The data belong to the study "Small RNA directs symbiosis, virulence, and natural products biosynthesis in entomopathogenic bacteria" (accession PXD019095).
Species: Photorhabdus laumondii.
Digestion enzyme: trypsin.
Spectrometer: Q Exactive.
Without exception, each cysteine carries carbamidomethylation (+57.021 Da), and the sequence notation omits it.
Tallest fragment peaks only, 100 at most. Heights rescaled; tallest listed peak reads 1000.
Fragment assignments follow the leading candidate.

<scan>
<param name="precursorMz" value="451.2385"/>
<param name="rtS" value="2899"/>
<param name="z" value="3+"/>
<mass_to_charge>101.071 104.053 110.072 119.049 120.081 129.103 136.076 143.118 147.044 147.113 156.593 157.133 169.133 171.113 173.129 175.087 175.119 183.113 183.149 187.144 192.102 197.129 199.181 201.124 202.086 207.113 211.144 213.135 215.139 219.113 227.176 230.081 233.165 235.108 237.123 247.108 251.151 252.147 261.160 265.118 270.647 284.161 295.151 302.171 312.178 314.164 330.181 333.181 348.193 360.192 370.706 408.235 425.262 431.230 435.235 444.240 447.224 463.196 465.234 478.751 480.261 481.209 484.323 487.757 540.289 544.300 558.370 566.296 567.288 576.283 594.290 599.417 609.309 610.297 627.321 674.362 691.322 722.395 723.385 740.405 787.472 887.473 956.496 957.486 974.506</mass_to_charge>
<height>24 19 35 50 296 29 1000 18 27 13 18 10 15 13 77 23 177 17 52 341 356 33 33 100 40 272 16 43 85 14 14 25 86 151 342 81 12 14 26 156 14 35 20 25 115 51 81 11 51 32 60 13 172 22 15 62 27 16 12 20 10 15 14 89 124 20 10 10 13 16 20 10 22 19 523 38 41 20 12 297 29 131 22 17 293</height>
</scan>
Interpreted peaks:
y1: 175.119
y2: 312.178
y2²⁺: 156.593
y3: 425.262
y3²⁺: 213.135
y4: 540.289
y4²⁺: 270.647
y5: 627.321
y5²⁺: 314.164
y6: 740.405
y6²⁺: 370.706
y7: 887.473
y7²⁺: 444.240
y8: 974.506
y8²⁺: 487.757
y9²⁺: 544.300
b2: 265.118
b4: 465.234
y2-NH3: 295.151
y3-NH3: 408.235
y5-H2O: 609.309
y5-NH3: 610.297
y6-H2O: 722.395
y6-NH3: 723.385
y7-H2O²⁺: 435.235
y8-H2O: 956.496
y8-NH3: 957.486
y8-H2O²⁺: 478.751
b2-H2O: 247.108
b3-H2O: 360.192
b4-H2O: 447.224
b5-H2O: 594.290
a2: 237.123
IS-CO internal: 173.129
IS-H2O internal: 183.113
TI-CO internal: 187.144
TI-H2O internal: 197.129
IS internal: 201.124
SF-CO internal: 207.113
TI internal: 215.139
FL-CO internal: 233.165
SF internal: 235.108
IH internal: 251.151
FL internal: 261.160
TIS-H2O internal: 284.161
TIS internal: 302.171
ISF-H2O internal: 330.181
ISF internal: 348.193
imm H: 110.072
imm F: 120.081
imm Y: 136.076
Candidate: YTISFLSDIHR [firm, 99%]
Theoretical neutral mass: 1350.6932 Da
Matched intensity: 84%
Cleavages seen: 9 of 10
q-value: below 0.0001
Species: Photorhabdus laumondii
Measured neutral mass: 1350.694 Da